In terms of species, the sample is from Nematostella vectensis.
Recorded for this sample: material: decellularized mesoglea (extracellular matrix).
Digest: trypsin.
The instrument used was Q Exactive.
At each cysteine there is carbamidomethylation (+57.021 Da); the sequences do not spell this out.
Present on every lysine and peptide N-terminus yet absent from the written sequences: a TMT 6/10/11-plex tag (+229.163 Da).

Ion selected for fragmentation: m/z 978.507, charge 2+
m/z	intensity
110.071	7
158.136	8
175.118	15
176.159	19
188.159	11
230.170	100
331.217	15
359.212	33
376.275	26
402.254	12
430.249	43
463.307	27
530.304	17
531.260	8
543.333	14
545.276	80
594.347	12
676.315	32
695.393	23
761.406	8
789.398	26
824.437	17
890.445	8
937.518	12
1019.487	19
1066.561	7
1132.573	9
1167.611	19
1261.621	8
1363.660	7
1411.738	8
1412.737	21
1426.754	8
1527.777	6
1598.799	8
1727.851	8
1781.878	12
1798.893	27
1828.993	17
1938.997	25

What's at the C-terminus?
Lysine (K)

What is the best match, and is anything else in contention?
EADMITEIETMSK, firm, 99%

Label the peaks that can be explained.
230.170 [tag ion]; 331.217 [a1]; 359.212 [b1]; 376.275 [y1]; 402.254 [a2]; 430.249 [b2]; 463.307 [y2]; 545.276 [b3]; 594.347 [y3]; 676.315 [b4]; 695.393 [y4]; 761.406 [a5]; 789.398 [b5]; 824.437 [y5]; 890.445 [b6]; 937.518 [y6]; 1019.487 [b7]; 1066.561 [y7]; 1132.573 [b8]; 1167.611 [y8]; 1261.621 [b9]; 1411.738 [y10]